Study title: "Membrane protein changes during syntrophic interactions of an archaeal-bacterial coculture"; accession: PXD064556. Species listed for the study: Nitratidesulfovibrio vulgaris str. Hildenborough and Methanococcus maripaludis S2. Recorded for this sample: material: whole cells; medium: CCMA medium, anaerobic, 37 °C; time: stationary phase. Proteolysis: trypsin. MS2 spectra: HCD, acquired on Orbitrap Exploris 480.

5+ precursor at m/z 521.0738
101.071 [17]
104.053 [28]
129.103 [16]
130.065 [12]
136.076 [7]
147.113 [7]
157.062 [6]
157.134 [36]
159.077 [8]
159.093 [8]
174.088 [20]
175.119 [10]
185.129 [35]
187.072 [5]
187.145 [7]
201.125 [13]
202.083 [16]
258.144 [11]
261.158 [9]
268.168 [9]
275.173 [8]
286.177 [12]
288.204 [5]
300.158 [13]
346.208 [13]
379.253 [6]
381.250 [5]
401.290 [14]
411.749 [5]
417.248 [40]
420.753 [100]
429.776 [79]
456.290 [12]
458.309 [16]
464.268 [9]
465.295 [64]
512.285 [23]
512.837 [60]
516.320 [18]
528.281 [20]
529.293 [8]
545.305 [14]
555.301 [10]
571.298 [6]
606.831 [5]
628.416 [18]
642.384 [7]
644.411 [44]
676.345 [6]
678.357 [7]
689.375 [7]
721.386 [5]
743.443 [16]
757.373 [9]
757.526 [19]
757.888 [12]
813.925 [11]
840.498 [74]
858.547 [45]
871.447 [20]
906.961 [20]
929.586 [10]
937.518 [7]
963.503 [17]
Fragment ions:
- 147.11: y1 +K
- 275.17: y2 +Q
- 346.21: y3 +A
- 417.25: y4 +A
- 545.31: y5 +Q
- 676.35: y6 +M
- 185.13: b2 +IA
- 300.16: b3 +D
- 963.50: b17 2+
- 129.10: y1-H2O
- 258.14: y2-NH3
- 528.28: y5-NH3
- 157.13: a2
- 101.07: imm Q
- 104.05: imm M
- 159.09: imm W
Match: IADLSAVDKPVHHIQWDMQAAQK
Confidence: 90%
Runners-up: -
Modified residues: none | Molecular formula: C115H181N33O34S | Monoisotopic mass: 2600.3169 Da | Mass error: +6.0 ppm | Matched intensity: 24% | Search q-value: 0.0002 | Organism: Nitratidesulfovibrio vulgaris | Neutral mass: 2600.333 Da | Residues the ladder does not order: I1-A2, L4-D17
Likely interfering peptide: IATIKDLIR, charge 2, m/z 521.84; its peaks: y1 175.12, b3 286.18, y2 288.20, y3 401.29, b6 642.38, y5 644.41, y7 858.55, y8 929.59